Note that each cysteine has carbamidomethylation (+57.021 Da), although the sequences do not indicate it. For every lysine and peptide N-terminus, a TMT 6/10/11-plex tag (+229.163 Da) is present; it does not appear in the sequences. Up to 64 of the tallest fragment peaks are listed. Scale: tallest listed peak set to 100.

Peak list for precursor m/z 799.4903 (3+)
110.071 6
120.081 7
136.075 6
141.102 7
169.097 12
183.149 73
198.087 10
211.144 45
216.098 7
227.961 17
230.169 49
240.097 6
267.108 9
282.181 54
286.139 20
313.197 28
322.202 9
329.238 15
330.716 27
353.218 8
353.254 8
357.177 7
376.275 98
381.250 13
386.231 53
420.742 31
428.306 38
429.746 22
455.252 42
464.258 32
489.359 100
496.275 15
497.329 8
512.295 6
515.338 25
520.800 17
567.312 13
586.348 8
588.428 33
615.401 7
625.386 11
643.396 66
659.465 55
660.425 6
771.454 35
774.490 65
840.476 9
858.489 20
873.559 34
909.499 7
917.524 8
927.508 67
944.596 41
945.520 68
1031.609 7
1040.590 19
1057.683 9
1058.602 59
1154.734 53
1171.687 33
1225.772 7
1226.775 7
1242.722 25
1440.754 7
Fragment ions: y1+ = 376.275, y2+ = 489.359, y3+ = 588.428, y4+ = 659.465, y5+ = 774.490, y6+ = 873.559, y7+ = 944.596, y8+ = 1057.683, y9+ = 1154.734, y10+ = 1225.772, b1+ = 329.238, b2+ = 428.306, b3+ = 515.338, b4+ = 643.396, b5+ = 771.454, b6+ = 858.489, b7+ = 945.520, b8+ = 1058.602, b9+ = 1171.687, b10+ = 1242.722, b3-H2O+ = 497.329, b4-H2O+ = 625.386, b6-H2O+ = 840.476, b7-H2O+ = 927.508, b8-H2O+ = 1040.590, a4+ = 615.401, a7+ = 917.524, int AP-CO = 141.102, int AP = 169.097, int PI-CO = 183.149, int SQ-H2O = 198.087, int PI = 211.144, int SQ = 216.098, int LAP = 282.181, int AVD = 286.139, int APIA = 353.218, int AVDA = 357.177, int PIAV = 381.250, int PIAVD = 496.275, int PIAVDA = 567.312, intact tag = 230.169, y10+ isotope = 1226.775
Suggested sequence: VVSQQSSLLAPIAVDAVLK (very high)
PTMs: only the fixed ones
Elemental formula: C103[13C]8H192N24[15N]2O31
Precursor error: +1.5 ppm
Explained intensity: 79%
Cleavages seen: 18 of 18
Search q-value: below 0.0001
From protein: T-complex protein 1 subunit delta (CCT4, Q9VK69)
Position in protein: 168-186
Residues whose order the peaks leave open: none

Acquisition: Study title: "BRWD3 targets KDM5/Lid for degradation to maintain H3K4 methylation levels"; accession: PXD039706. Species of origin: Drosophila melanogaster. The study asks how the Cul4-DDB1 substrate receptor BRWD3 controls H3K4 methylation in Drosophila. Anti-HA immunoprecipitates from embryos expressing BRWD3-HA and from Oregon-R control embryos (three biological replicates each) were TMT-labelled, pooled and analysed together to find BRWD3 interactors. The sample: material: embryos; time: 18-24 h after egg laying; extract: anti-HA immunoprecipitation; mixed conditions: BRWD3-HA IP and Oregon-R control IP, 3 replicates each. Proteolysis: trypsin. These are HCD spectra acquired on Orbitrap Fusion.